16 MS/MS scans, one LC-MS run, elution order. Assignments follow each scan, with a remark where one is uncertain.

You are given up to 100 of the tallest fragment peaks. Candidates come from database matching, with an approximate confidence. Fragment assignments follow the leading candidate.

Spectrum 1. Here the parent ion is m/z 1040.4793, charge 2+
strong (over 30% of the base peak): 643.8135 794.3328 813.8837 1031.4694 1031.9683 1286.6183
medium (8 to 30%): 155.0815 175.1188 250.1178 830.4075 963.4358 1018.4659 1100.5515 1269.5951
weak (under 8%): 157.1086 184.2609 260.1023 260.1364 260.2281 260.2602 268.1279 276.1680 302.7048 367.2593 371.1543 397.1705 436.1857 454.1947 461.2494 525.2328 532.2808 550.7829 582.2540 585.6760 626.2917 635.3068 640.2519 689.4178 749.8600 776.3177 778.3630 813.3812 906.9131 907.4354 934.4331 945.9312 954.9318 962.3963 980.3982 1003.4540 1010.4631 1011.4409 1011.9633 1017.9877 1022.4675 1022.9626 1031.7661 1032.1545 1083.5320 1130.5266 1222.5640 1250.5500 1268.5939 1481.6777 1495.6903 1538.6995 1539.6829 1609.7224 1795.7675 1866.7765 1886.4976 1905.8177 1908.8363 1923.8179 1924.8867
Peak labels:
- 175.12: y(1)
- 276.17: y(2)
- 461.25: y(4)
- 532.28: y(5)
- 830.41: y(8)
- 1100.55: y(11)
- 550.78: y(11)++
- 1286.62: y(13)
- 643.81: y(13)++
- 749.86: y(15)++
- 778.36: y(16)++
- 813.88: y(17)++
- 906.91: y(19)++
- 963.44: y(20)++
- 1011.96: y(21)++
- 155.08: b(2)
- 268.13: b(3)
- 454.19: b(5)
- 525.23: b(6)
- 582.25: b(7)
- 794.33: b(9)
- 980.40: b(11)
- 1250.55: b(14)
- 1905.82: b(21)
- 157.11: y(1)-H2O
- 813.38: y(8)-NH3
- 1083.53: y(11)-NH3
- 1268.59: y(13)-H2O
- 1269.60: y(13)-NH3
- 635.31: y(13)-NH3++
- 1481.68: y(15)-NH3
- 1538.70: y(16)-NH3
- 1609.72: y(17)-NH3
- 1795.77: y(19)-NH3
- 1908.84: y(20)-NH3
- 954.93: y(20)-NH3++
- 1003.45: y(21)-NH3++
- 250.12: b(3)-H2O
- 436.19: b(5)-H2O
- 776.32: b(9)-H2O
- 962.40: b(11)-H2O
- 1031.47: prec-H2O++
- 1031.97: prec-NH3++
- 371.15: int. P[Oxidation]GEA
- 397.17: int. PP[Oxidation]GE
ID: GPP[Oxidation]GEAGPDGEGGRP[Oxidation]GQAGQTR (confidence 75%)

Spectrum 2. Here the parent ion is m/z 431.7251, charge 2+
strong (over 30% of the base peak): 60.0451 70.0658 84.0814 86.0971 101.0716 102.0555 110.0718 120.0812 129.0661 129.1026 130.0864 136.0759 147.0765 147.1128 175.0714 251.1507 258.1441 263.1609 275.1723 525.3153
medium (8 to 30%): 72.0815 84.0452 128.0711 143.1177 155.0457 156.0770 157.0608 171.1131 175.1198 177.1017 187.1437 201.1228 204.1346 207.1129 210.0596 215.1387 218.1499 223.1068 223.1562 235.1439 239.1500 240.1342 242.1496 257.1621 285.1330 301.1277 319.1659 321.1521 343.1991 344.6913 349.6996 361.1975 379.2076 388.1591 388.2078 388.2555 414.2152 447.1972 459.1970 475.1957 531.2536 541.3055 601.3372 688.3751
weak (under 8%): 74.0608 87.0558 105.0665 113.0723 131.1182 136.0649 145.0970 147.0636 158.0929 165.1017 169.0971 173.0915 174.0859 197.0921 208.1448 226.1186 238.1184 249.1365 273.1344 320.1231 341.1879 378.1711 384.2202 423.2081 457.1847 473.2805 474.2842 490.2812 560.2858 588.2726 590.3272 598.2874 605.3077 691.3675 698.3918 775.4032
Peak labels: no assignments
ID: unassigned

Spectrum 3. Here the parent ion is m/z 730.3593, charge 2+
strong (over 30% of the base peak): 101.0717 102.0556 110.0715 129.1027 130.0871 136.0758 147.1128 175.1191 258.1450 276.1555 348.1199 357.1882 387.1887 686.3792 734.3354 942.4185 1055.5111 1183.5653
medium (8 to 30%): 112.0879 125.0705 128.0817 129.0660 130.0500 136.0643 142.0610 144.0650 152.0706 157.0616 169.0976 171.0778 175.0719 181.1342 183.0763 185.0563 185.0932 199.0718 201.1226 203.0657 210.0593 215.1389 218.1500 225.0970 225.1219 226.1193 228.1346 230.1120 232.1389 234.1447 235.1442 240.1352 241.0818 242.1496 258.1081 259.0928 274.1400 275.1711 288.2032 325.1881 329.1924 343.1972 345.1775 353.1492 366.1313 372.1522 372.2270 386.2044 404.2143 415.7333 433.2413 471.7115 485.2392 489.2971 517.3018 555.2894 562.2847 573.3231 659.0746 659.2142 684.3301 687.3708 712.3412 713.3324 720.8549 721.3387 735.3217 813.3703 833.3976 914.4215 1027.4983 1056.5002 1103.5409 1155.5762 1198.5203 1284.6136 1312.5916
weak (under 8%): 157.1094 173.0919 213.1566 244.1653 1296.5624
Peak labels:
- 147.11: y(1)
- 276.16: y(2)
- 404.21: y(3)
- 517.30: y(4)
- 357.19: b(3)
- 555.29: b(5)
- 684.33: b(6)
- 813.37: b(7)
- 942.42: b(8)
- 471.71: b(8)++
- 1055.51: b(9)
- 1183.57: b(10)
- 1312.59: b(11)
- 129.10: y(1)-H2O
- 130.09: y(1)-NH3
- 258.15: y(2)-H2O
- 386.20: y(3)-H2O
- 387.19: y(3)-NH3
- 329.19: a(3)
- 914.42: a(8)
- 1284.61: a(11)
- 720.85: prec-H2O++
- 721.34: prec-NH3++
- 101.07: imm. Q
- 102.06: imm. E
- 112.09: imm. R-NH3
ID: RAEPTEEEIQEK selected as M+1 (confidence 99%)
Protein's organism: Caenorhabditis elegans

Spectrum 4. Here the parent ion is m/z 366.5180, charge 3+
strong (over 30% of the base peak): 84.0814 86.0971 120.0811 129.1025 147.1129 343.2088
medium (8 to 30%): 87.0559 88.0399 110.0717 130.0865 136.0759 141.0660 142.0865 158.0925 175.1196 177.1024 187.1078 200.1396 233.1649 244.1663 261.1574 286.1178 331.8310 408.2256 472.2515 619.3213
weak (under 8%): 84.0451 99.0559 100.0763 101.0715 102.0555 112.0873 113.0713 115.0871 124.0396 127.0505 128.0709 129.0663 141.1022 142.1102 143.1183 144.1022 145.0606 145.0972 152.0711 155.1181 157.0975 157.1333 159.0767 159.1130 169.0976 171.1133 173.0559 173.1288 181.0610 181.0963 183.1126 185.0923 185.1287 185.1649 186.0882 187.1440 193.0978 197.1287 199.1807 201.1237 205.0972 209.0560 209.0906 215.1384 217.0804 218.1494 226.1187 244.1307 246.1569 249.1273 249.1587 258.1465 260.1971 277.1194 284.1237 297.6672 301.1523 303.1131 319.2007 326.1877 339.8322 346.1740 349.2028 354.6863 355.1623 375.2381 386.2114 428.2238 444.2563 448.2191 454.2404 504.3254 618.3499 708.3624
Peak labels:
- 147.11: y(1)
- 261.16: y(2)
- 408.23: y(3)
- 297.67: y(4)++
- 708.36: y(5)
- 354.69: y(5)++
- 428.22: y(6)++
- 186.09: b(2)
- 129.10: y(1)-H2O
- 130.09: y(1)-NH3
- 244.13: y(2)-NH3
- 346.17: y(5)-NH3++
- 448.22: y(7)-NH3++
- 87.06: a(1)
- 158.09: a(2)
- 84.08: imm. K-NH3
- 120.08: imm. F
ID: NAGFNK[Carboxymethyl]FNK (confidence 75%)

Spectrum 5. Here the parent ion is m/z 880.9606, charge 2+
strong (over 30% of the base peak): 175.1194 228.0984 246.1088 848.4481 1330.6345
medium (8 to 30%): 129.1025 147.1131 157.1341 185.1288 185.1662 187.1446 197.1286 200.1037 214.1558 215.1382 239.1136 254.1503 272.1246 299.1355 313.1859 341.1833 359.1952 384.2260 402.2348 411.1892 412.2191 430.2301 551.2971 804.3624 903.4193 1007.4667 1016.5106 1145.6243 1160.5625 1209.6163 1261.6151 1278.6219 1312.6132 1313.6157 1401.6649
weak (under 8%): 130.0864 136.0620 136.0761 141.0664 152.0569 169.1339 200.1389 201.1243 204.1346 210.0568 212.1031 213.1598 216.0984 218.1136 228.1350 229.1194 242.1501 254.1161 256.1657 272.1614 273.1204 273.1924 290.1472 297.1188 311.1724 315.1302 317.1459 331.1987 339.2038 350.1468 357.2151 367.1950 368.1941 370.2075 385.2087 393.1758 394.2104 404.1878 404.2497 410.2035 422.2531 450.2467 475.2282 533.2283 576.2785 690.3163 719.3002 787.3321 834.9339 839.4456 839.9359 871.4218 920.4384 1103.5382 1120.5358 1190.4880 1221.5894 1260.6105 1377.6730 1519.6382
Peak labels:
- 147.11: y(1)
- 1209.62: y(10)
- 185.13: b(2)
- 313.19: b(3)
- 450.25: b(4)
- 551.30: b(5)
- 848.45: b(8)
- 129.10: y(1)-H2O
- 130.09: y(1)-NH3
- 1145.62: y(10)-CH4SO
- 157.13: a(2)
- 422.25: a(4)
- 136.08: imm. Y
ID: AIQHTPTVVENYM[Oxidation]LK selected as M+1 (confidence 30%)

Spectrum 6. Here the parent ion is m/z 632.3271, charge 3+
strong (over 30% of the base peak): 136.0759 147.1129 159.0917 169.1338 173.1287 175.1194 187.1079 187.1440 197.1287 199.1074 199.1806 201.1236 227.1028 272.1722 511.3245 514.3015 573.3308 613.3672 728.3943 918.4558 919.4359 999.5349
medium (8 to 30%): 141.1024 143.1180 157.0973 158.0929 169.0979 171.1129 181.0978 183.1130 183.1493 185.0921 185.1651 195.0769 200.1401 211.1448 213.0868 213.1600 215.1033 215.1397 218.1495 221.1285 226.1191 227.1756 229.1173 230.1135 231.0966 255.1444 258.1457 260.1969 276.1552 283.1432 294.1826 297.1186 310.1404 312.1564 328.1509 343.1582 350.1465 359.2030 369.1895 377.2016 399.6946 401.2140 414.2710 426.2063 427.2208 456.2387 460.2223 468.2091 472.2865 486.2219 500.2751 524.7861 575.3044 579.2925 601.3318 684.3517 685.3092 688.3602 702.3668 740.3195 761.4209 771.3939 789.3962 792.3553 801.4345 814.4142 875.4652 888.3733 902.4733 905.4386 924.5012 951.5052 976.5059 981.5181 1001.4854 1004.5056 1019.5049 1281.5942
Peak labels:
- 175.12: y(1)
- 272.17: y(2)
- 401.21: y(3)
- 514.30: y(4)
- 613.37: y(5)
- 728.39: y(6)
- 875.47: y(7)
- 976.51: y(8)
- 359.20: b(3)
- 472.29: b(4)
- 601.33: b(5)
- 688.36: b(6)
- 918.46: b(8)
- 1019.50: b(9)
- 1281.59: b(11)
- 158.09: y(1)-NH3
- 255.14: y(2)-NH3
- 771.39: b(7)-H2O
- 1001.49: b(9)-H2O
ID: RTTIESTETFDVIEPR selected as M+1 (confidence 99%)
Protein's organism: Caenorhabditis elegans

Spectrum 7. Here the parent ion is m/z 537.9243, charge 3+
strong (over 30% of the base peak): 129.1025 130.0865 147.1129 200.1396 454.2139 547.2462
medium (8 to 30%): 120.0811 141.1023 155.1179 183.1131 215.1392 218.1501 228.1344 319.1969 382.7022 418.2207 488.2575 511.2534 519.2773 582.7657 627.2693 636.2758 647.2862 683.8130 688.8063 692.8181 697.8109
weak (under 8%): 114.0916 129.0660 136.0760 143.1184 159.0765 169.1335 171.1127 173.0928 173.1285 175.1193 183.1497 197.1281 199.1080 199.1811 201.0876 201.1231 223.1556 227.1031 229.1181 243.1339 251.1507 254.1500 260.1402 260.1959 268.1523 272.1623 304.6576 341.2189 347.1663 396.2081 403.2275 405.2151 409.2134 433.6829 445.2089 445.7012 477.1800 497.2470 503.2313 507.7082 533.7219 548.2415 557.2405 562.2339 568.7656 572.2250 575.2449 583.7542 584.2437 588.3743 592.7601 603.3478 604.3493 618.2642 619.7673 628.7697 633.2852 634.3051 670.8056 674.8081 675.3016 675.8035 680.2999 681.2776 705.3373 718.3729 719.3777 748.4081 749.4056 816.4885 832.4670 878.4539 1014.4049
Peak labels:
- 147.11: y(1)
- 218.15: y(2)
- 319.20: y(3)
- 519.28: y(5)
- 260.14: y(5)++
- 634.31: y(6)
- 705.34: y(7)
- 1014.40: y(10)
- 507.71: y(10)++
- 557.24: y(11)++
- 592.76: y(12)++
- 636.28: y(13)++
- 692.82: y(14)++
- 228.13: b(2)
- 341.22: b(3)
- 129.10: y(1)-H2O
- 130.09: y(1)-NH3
- 201.12: y(2)-NH3
- 548.24: y(11)-H2O++
- 583.75: y(12)-H2O++
- 584.24: y(12)-NH3++
- 627.27: y(13)-H2O++
- 683.81: y(14)-H2O++
- 200.14: a(2)
- 254.15: int. LSA-H2O
- 272.16: int. LSA
ID: NILSAVGVDADAETAK with a calcium ion in place of two protons (+37.947 Da) (unlocalised) (confidence 90%)
Protein's organism: Caenorhabditis elegans

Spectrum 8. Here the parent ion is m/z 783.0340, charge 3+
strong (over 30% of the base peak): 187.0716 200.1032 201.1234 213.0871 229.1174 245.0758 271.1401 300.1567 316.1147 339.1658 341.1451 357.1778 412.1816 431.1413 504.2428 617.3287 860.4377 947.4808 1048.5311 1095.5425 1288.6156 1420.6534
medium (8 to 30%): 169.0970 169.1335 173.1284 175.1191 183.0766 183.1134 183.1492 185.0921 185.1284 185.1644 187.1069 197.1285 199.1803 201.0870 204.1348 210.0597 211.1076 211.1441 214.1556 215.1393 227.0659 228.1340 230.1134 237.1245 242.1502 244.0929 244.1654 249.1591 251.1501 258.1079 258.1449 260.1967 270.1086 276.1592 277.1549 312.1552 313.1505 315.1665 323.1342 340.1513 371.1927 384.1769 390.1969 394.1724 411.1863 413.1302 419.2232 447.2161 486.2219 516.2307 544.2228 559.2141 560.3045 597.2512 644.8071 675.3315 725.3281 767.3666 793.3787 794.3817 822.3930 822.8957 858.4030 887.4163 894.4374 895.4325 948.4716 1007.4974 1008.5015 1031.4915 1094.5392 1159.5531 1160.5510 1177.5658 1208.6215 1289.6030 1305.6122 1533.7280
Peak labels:
- 276.16: y(2)
- 390.20: y(3)
- 504.24: y(4)
- 617.33: y(5)
- 860.44: y(7)
- 947.48: y(8)
- 1048.53: y(9)
- 1177.57: y(10)
- 1305.61: y(11)
- 1420.65: y(12)
- 1533.73: y(13)
- 767.37: y(13)++
- 187.07: b(2)
- 316.11: b(3)
- 431.14: b(4)
- 544.22: b(5)
- 258.14: y(2)-H2O
- 486.22: y(4)-H2O
- 300.16: y(5)-H2O++
- 1031.49: y(9)-NH3
- 1159.55: y(10)-H2O
- 1160.55: y(10)-NH3
- 1288.62: y(11)-NH3
- 644.81: y(11)-NH3++
- 822.39: y(14)-H2O++
- 822.90: y(14)-NH3++
- 858.40: y(15)-NH3++
- 1007.50: y(18)-H2O++
- 413.13: b(4)-H2O
- 597.25: b(6)-H2O
- 516.23: a(5)
- 271.14: int. AAQ
- 357.18: int. QLD
- 371.19: int. DLAA
ID: DAEDLAAQLDQETSGK[Carboxymethyl]LNNEK (confidence 70%)

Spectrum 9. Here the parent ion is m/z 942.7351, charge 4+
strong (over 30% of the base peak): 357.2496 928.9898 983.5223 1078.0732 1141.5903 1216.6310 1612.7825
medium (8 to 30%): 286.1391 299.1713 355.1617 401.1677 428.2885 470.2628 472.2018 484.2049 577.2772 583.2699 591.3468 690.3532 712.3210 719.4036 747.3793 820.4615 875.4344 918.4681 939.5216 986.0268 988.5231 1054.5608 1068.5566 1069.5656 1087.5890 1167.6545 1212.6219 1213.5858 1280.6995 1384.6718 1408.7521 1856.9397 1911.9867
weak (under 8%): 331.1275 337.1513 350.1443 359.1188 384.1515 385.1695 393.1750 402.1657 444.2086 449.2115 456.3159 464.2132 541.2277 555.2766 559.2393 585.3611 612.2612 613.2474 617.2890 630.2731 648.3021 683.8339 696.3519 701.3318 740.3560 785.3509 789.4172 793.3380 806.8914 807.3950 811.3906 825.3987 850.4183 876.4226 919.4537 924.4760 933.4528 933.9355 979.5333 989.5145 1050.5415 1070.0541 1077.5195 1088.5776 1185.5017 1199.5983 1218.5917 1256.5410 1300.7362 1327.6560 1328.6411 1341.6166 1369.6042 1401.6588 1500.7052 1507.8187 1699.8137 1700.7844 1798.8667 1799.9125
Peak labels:
- 357.25: y(3)
- 456.32: y(4)
- 585.36: y(5)
- 939.52: y(8)
- 470.26: y(8)++
- 1068.56: y(9)
- 1280.70: y(11)
- 1408.75: y(12)
- 1507.82: y(13)
- 1856.94: y(16)
- 928.99: y(16)++
- 1078.07: y(19)++
- 1612.78: b(14)
- 806.89: b(14)++
- 1050.54: y(9)-H2O
- 1069.57: y(19)-NH3++
- 1341.62: b(12)-H2O
- 299.17: int. NAL
- 337.15: int. EPQ-H2O
- 350.14: int. PDH
- 355.16: int. EPQ
- 449.21: int. PDHV
- 484.20: int. EPQE
- 583.27: int. PQEEV
- 690.35: int. PDHVQI
- 696.35: int. PQEEVL
- 807.40: b(14)++ 13C
ID: IM[Oxidation]LPYDPRGQN[Deamidated]GPRNALPDHVQIVEPQEEVLPK selected as M+1 (confidence 70%); IM[Oxidation]LPYDPRGQNGPRN[Deamidated]ALPDHVQIVEPQEEVLPK selected as M+1 (confidence 10%)
Protein's organism: Caenorhabditis elegans

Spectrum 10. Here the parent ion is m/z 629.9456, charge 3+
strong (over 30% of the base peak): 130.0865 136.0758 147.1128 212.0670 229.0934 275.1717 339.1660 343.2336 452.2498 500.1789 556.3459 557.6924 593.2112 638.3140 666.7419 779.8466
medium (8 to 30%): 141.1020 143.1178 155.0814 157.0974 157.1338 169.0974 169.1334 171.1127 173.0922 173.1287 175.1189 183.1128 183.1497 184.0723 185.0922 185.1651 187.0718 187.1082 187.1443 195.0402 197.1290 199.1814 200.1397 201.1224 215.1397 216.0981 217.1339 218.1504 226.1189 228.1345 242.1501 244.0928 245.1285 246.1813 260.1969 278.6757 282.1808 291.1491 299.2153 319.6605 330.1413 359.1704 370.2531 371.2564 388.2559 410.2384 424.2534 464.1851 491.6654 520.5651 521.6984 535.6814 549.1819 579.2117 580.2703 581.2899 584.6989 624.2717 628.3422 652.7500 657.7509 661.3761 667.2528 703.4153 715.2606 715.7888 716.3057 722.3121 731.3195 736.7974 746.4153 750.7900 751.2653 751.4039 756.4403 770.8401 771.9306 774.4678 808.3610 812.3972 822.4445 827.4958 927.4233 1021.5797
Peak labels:
- 147.11: y(1)
- 218.15: y(2)
- 275.17: y(3)
- 388.26: y(4)
- 556.35: y(6)
- 278.68: y(6)++
- 703.42: y(7)
- 927.42: y(9)
- 731.32: y(14)++
- 779.85: y(15)++
- 229.09: b(2)
- 330.14: b(3)
- 130.09: y(1)-NH3
- 200.14: y(2)-H2O
- 201.12: y(2)-NH3
- 722.31: y(14)-H2O++
- 770.84: y(15)-H2O++
- 212.07: b(2)-NH3
- 624.27: prec-NH3+++
- 242.15: int. ALG
- 282.18: int. PAL
- 359.17: int. PFN
- 410.24: int. PALGA
ID: NNTPFNASDDAFPALGAK plus a calcium ion in place of two protons (+37.947 Da), site not determined (confidence 90%)
Protein's organism: Caenorhabditis elegans

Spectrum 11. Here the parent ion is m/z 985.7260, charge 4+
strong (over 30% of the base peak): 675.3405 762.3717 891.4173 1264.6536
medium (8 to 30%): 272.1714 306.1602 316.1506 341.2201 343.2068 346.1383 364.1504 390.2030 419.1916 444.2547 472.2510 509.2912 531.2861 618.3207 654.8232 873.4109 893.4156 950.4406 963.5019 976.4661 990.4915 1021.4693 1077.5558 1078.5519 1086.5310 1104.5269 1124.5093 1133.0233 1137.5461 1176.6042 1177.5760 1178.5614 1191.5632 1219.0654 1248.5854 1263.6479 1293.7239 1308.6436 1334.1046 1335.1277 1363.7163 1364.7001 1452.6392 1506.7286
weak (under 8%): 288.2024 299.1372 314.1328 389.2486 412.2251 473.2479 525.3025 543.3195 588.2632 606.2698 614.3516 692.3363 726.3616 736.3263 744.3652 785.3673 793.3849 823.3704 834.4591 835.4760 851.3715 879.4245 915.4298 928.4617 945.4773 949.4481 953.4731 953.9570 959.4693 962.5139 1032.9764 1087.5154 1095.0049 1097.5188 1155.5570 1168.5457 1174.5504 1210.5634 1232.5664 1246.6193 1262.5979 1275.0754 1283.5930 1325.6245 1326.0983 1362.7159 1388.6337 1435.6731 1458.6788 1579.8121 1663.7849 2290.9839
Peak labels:
- 272.17: y(2)
- 343.21: y(3)
- 444.25: y(4)
- 531.29: y(5)
- 618.32: y(6)
- 675.34: y(7)
- 762.37: y(8)
- 891.42: y(9)
- 990.49: y(10)
- 1104.53: y(11)
- 1191.56: y(12)
- 1262.60: y(13)
- 1032.98: y(20)++
- 1097.52: y(21)++
- 1133.02: y(22)++
- 1168.55: y(23)++
- 1219.07: y(24)++
- 1283.59: y(25)++
- 1334.10: y(26)++
- 341.22: b(3)
- 543.32: b(5)
- 614.35: b(6)
- 928.46: b(9)
- 1086.53: b(11)
- 744.37: y(8)-H2O
- 873.41: y(9)-H2O
- 1087.52: y(11)-NH3
- 1174.55: y(12)-NH3
- 1124.51: y(22)-NH3++
- 1210.56: y(24)-NH3++
- 1275.08: y(25)-NH3++
- 1325.62: y(26)-NH3++
- 525.30: b(5)-H2O
- 726.36: b(7)-NH3
- 1155.56: b(12)-H2O
- 316.15: int. VES
- 472.25: int. TVRD
ID: LLNTTAENAGTSVTETAAETVRDTETASNVESGSSTAPR selected as M+1 (confidence 99%)
Protein's organism: Caenorhabditis elegans

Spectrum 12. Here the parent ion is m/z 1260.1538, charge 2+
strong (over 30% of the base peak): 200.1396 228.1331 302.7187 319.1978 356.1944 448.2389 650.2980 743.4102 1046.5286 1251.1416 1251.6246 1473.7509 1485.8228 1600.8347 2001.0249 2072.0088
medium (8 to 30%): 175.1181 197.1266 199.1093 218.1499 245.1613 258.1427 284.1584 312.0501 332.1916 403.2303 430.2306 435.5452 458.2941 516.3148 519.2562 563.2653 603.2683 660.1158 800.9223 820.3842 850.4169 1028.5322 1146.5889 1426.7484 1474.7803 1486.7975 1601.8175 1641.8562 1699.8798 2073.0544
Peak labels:
- 218.15: y(2)
- 319.20: y(3)
- 448.24: y(4)
- 563.27: y(5)
- 650.30: y(6)
- 850.42: y(8)
- 1046.53: y(10)
- 1485.82: y(14)
- 743.41: y(14)++
- 1600.83: y(15)
- 800.92: y(15)++
- 2001.02: y(19)
- 1146.59: y(21)++
- 228.13: b(2)
- 356.19: b(3)
- 519.26: b(4)
- 820.38: b(7)
- 1473.75: b(13)
- 430.23: y(4)-H2O
- 1028.53: y(10)-H2O
- 603.27: b(5)-NH3
- 200.14: a(2)
- 1251.14: prec-H2O++
- 1251.62: prec-NH3++
- 197.13: int. PV
- 284.16: int. PVS
ID: NIQYTAEVN[Deamidated]GRLIPVSISDETAK (confidence 99%)
Protein's organism: Caenorhabditis elegans

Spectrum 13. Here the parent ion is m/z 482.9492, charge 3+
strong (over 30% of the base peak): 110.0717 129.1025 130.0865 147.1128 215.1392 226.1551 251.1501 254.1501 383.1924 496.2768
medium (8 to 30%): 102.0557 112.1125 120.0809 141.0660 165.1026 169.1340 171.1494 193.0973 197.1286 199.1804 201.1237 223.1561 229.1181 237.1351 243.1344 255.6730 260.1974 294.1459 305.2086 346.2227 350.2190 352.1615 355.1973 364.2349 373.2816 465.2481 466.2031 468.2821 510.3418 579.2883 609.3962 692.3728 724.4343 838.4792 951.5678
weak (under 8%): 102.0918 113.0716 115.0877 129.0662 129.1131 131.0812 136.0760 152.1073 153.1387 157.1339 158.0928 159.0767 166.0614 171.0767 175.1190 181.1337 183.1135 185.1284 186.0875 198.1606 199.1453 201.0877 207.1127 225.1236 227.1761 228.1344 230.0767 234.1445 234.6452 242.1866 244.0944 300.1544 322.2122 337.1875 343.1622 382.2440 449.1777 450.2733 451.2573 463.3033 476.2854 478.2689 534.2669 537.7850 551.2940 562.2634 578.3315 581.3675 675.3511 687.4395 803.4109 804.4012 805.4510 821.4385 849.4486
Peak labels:
- 147.11: y(1)
- 260.20: y(2)
- 373.28: y(3)
- 510.34: y(4)
- 255.67: y(4)++
- 305.21: y(5)++
- 724.43: y(6)
- 838.48: y(7)
- 951.57: y(8)
- 476.29: y(8)++
- 159.08: b(2)
- 383.19: b(4)
- 496.28: b(5)
- 537.79: b(10)++
- 129.10: y(1)-H2O
- 130.09: y(1)-NH3
- 242.19: y(2)-H2O
- 141.07: b(2)-H2O
- 254.15: b(3)-H2O
- 478.27: b(5)-H2O
- 131.08: a(2)
- 355.20: a(4)
- 468.28: a(5)
- 343.16: int. LND
- 350.22: int. VHL
- 352.16: int. DVH
- 364.23: int. HLI
- 463.30: int. VHLI
- 465.25: int. DVHL
- 466.20: int. NDVH
- 110.07: imm. H
ID: GTIE[Dehydrated]ILNDVHLIK (confidence 80%); GT[Dehydrated]IEILNDVHLIK (confidence 10%)
Protein's organism: Caenorhabditis elegans

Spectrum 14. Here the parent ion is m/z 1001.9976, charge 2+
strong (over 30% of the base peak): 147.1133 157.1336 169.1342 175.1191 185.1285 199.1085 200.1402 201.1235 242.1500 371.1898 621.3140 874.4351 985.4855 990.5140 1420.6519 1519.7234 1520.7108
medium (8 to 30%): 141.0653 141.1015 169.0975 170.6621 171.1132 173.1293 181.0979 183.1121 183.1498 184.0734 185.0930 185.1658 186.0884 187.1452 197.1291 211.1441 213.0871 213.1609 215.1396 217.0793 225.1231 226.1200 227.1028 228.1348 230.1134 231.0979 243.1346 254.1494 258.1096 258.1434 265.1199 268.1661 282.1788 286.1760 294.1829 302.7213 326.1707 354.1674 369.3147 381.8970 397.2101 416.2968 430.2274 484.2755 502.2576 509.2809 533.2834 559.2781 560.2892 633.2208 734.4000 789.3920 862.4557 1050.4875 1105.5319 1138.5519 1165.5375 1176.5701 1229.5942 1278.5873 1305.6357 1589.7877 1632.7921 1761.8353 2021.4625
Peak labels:
- 175.12: y(1)
- 621.31: y(4)
- 734.40: y(5)
- 862.46: y(6)
- 990.51: y(8)
- 1105.53: y(9)
- 1176.57: y(10)
- 1305.64: y(11)
- 1420.65: y(12)
- 1519.72: y(13)
- 1632.79: y(14)
- 1761.84: y(15)
- 242.15: b(2)
- 371.19: b(3)
- 484.28: b(4)
- 225.12: b(2)-NH3
- 354.17: b(3)-NH3
- 560.29: int. LPYW
ID: IQEIVDEAN[Deamidated]GAQLPYWR (confidence 99%)
Protein's organism: Caenorhabditis elegans

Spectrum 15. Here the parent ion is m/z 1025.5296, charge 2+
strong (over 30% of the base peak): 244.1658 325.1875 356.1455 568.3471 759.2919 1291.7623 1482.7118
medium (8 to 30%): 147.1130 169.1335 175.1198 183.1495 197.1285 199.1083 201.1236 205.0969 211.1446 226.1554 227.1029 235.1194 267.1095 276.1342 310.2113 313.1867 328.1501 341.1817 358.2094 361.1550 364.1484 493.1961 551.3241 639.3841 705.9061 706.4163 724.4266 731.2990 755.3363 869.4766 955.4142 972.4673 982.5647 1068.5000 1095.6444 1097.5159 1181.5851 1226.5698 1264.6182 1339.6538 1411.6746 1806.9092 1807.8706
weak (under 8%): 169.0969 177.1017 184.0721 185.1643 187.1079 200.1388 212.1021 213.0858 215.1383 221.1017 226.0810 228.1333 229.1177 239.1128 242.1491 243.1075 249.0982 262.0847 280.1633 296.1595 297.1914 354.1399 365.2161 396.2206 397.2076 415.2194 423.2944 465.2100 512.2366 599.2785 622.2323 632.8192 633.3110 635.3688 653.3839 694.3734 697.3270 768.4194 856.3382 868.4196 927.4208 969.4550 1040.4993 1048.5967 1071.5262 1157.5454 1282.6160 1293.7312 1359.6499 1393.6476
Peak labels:
- 147.11: y(1)
- 755.34: y(6)
- 955.41: y(8)
- 1068.50: y(9)
- 1181.59: y(10)
- 1807.87: y(16)
- 242.15: b(2)
ID: LQDLSVDPLLAEFSDVC[Carbamidomethyl]K selected as M+1 (confidence 60%)

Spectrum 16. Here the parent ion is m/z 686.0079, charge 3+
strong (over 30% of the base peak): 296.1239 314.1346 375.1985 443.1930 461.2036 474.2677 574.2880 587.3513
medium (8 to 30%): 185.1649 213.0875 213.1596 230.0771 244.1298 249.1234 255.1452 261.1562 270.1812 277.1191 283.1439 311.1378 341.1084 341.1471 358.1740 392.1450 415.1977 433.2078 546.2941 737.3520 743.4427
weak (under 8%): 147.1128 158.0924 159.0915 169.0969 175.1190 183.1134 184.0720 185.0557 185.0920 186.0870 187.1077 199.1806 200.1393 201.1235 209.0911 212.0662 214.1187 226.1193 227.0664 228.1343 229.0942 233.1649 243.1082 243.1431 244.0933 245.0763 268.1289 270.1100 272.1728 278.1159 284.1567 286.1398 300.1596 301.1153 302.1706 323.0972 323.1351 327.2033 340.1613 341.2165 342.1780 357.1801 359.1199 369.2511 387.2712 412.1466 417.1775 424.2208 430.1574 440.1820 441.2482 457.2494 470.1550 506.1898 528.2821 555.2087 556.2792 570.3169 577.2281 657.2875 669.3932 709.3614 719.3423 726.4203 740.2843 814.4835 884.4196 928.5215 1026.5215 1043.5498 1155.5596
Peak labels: no assignments
ID: not identified

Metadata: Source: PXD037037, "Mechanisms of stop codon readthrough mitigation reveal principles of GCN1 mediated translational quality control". Species in the dataset: Caenorhabditis elegans and Homo sapiens. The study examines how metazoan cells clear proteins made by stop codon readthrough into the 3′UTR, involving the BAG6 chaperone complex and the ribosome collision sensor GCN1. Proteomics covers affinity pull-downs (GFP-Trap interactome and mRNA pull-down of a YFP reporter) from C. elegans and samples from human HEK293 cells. Cleavage enzyme: trypsin. Spectra were recorded on Q Exactive HF using HCD fragmentation.